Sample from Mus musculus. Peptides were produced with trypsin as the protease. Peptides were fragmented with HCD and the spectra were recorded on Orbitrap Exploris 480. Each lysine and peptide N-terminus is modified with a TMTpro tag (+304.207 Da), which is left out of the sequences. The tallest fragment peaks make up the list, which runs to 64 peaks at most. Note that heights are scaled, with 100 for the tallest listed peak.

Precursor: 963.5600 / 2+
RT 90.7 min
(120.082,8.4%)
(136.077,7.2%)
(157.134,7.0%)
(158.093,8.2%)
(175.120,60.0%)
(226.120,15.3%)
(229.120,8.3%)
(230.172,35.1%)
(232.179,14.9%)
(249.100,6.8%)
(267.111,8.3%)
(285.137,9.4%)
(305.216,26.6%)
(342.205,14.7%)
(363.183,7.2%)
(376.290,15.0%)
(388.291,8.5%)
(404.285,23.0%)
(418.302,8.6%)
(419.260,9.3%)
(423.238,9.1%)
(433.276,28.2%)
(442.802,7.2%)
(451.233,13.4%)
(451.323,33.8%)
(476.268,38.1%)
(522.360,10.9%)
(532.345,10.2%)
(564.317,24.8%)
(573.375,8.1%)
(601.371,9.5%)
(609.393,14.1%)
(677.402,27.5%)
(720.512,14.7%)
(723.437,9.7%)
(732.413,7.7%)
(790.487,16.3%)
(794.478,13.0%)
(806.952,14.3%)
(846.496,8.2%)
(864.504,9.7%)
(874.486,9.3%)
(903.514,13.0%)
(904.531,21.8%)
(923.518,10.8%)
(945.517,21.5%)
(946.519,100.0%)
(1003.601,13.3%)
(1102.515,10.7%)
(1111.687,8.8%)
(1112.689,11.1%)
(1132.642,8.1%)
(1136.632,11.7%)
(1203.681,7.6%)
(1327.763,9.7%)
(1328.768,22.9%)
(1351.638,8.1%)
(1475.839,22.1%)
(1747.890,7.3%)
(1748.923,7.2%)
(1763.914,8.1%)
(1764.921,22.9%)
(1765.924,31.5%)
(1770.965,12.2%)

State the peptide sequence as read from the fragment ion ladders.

The precursor, m/z 963.5600 with charge state 2+, has neutral mass 1925.105 Da.

Here is the y series, read from the C-terminus and starting from water plus a proton (19.018):
y1 451.323: +432.305 = K(+304.21)
y2 522.360: +71.037 = A
y3 609.393: +87.033 = S
y4 723.437: +114.044 = N
y5 794.478: +71.041 = A
y6 923.518: +129.040 = E
y8 1136.632: +213.114 = a gap that fits G + R, or N + V (order open)
Remaining mass between the last y ion and MH+: 789.48 = residues left unassigned

In the b series, reading runs from the N-terminus and begins at a proton (1.007):
b1 433.276: +432.269 = Q with the terminal +304.21
b2 564.317: +131.041 = M
b3 677.402: +113.085 = L/I
b4 790.487: +113.085 = L/I
b5 904.531: +114.044 = N
b6 1003.601: +99.070 = V
b7 1132.642: +129.041 = E
b8 1203.681: +71.039 = A

So the match is QMLLNVEANSAK, and its mass works out to 1925.090 Da. Telling L from I takes more than these masses.

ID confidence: confident, 99%
What each peak is: 451.323 (y1 +K), 522.360 (y2 +A), 609.393 (y3 +S), 723.437 (y4 +N), 794.478 (y5 +A), 923.518 (y6 +E), 1136.632 (y8 +NV), 433.276 (b1 +Q), 564.317 (b2 +M), 677.402 (b3 +L), 790.487 (b4 +L), 904.531 (b5 +N), 1003.601 (b6 +V), 1132.642 (b7 +E), 1203.681 (b8 +A), 1475.839 (y11-H2O), 305.216 (tag ion)